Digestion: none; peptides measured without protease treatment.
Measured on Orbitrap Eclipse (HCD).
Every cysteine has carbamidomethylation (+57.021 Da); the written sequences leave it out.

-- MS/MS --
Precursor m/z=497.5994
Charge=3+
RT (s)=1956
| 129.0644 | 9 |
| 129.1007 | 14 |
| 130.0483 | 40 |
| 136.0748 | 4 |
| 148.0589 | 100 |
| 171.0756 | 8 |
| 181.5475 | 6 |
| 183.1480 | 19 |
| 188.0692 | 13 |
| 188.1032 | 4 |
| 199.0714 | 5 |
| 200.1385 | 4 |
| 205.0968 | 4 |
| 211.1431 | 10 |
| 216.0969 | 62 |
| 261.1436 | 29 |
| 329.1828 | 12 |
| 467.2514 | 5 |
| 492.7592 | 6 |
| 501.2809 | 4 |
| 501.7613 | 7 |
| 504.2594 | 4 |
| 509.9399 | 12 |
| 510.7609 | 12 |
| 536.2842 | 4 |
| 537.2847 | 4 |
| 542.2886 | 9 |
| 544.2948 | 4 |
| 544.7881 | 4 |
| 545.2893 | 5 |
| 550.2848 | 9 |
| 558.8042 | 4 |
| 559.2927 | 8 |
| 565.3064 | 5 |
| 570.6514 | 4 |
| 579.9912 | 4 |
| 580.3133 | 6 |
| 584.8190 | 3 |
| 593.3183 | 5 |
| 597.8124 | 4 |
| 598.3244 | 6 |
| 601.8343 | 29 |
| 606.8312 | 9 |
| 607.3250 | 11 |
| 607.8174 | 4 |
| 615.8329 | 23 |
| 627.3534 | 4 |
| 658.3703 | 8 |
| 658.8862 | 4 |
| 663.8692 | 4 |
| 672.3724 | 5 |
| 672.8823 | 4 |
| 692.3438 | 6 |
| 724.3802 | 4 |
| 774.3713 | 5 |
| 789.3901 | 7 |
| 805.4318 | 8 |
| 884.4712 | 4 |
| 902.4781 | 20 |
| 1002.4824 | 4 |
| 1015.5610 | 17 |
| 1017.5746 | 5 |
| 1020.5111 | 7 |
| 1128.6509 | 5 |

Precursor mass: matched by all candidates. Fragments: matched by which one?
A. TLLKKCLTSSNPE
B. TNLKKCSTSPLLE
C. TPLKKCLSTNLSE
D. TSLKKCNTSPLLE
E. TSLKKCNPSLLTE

Choice B (TNLKKCSTSPLLE). In terms of matched b and y ions, the counts are 2 for A, 10 for B, 2 for C, 8 for D and 3 for E.

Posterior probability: 99%
Explained peaks:
m/z 148.0589: y1
m/z 261.1436: y2
m/z 216.0969: b2
m/z 329.1828: b3
m/z 467.2514: b8 2+
m/z 1020.5111: b9
m/z 510.7609: b9 2+
m/z 559.2927: b10 2+
m/z 615.8329: b11 2+
m/z 672.3724: b12 2+
m/z 130.0483: y1-H2O
m/z 199.0714: b2-NH3
m/z 501.7613: b9-H2O 2+
m/z 550.2848: b10-H2O 2+
m/z 606.8312: b11-H2O 2+
m/z 607.3250: b11-NH3 2+
m/z 663.8692: b12-NH3 2+
m/z 188.1032: a2
m/z 183.1480: int PL-CO
m/z 211.1431: int PL
m/z 504.2594: int KKCS